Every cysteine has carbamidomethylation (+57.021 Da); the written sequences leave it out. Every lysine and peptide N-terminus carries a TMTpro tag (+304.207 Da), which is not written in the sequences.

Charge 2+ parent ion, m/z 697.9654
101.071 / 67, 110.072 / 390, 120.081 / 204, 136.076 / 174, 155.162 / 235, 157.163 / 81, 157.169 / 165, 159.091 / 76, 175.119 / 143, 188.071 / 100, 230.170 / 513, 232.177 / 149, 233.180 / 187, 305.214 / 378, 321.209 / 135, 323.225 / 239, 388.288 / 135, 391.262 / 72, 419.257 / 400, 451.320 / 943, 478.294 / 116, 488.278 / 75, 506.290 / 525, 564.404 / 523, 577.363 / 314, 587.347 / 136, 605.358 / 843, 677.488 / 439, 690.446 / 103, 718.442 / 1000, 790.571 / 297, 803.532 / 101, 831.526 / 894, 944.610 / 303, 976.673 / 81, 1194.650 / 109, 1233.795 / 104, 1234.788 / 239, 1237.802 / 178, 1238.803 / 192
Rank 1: unassigned

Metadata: Sample source (organism): Homo sapiens. Recorded for this sample: strain: PC3; fraction: 18. Enzyme used for proteolysis: trypsin. MS2 spectra: HCD, acquired on Q Exactive.